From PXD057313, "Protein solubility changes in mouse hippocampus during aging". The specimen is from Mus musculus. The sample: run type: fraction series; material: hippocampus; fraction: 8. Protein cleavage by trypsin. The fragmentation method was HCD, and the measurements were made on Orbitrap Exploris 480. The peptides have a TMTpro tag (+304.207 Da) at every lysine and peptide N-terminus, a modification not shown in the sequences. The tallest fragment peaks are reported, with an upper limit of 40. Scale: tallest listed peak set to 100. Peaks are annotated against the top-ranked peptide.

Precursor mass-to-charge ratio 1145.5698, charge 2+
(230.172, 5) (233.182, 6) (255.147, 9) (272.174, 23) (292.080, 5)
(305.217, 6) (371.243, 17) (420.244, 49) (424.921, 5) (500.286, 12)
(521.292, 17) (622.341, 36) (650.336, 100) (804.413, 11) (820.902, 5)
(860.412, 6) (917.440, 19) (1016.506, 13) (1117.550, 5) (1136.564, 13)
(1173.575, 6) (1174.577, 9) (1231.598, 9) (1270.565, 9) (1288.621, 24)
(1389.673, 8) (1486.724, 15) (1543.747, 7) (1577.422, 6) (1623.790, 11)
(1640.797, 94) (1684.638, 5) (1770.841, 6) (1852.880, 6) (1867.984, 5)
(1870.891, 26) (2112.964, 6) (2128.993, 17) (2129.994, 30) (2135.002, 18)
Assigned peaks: y2-NH3 at 255.147; y2 at 272.174; tag ion at 305.217; y3 at 371.243; b1 at 420.244; y4 at 500.286; b2 at 521.292; a3 at 622.341; b3 at 650.336; b5 at 804.413; y18++ at 820.902; y8 at 860.412; y9 at 917.440; y10 at 1016.506; y11 at 1117.550; precursor-H2O++ at 1136.564; b10 at 1173.575; y12 at 1174.577; y13 at 1231.598; y14 at 1288.621; y15 at 1389.673; y16 at 1486.724; y17 at 1543.747; y18 at 1640.797; y20-H2O at 1852.880; y20 at 1870.891
Peptide candidates:
1) DTEPGPTGGGTVGSSGEEVPR, 0.99
Mods: only the fixed ones
Theoretical neutral mass: 2289.1045 Da
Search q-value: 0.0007
Taxon: Mus musculus
Residues whose order the peaks leave open: S14-E17, P20-R21